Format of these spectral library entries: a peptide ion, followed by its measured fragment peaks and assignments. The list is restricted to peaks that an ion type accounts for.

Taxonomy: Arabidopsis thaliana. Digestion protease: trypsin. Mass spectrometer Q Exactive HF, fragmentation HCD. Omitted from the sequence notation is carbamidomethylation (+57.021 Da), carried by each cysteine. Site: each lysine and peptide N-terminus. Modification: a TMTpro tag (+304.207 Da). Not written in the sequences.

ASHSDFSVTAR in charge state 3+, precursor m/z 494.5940
```
110.072,1000 (imm. H)
112.087,46 (imm. R-NH3)
120.081,116 (imm. F)
158.093,107 (y1-NH3)
173.092,42 (int TA)
175.119,297 (y1)
225.099,72 (int SH)
229.130,44 (y2-NH3)
246.156,39 (y2)
300.675,78 (b3++)
305.215,123 (intact tag)
330.176,49 (y3-NH3)
347.204,56 (y3)
348.257,47 (a1)
376.252,210 (b1)
392.699,61 (b5-H2O++)
401.705,122 (b5++)
435.289,63 (a2)
445.273,100 (b2-H2O)
463.283,436 (b2)
533.304,135 (y5)
680.373,223 (y6)
795.400,103 (y7)
882.432,179 (y8)
```
P(correct): 0.99

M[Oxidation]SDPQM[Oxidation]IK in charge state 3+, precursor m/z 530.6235
```
101.071,77 (imm. Q)
305.214,268 (intact tag)
373.154,72 (int PQM[Oxidation])
451.320,1000 (y1)
452.250,284 (b1)
475.284,47 (b2-CH4SO)
539.282,81 (b2)
564.404,417 (y2)
590.311,863 (b3-CH4SO)
647.441,242 (y3-CH4SO)
654.309,896 (b3)
711.440,90 (y3)
815.422,50 (b5-CH4SO)
879.420,63 (b5)
```
P(correct): 0.99

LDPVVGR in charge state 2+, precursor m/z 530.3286
```
112.087,46 (imm. R-NH3)
158.092,73 (y1-NH3)
169.134,55 (int PV-CO)
175.119,239 (y1)
197.129,88 (int PV)
215.114,47 (y2-NH3)
232.141,29 (y2)
296.196,39 (int PVV)
305.214,83 (intact tag)
314.182,60 (y3-NH3)
418.298,43 (b1)
510.303,51 (y5-NH3)
527.330,1000 (y5)
533.326,214 (b2)
729.448,40 (b4)
```
P(correct): 0.95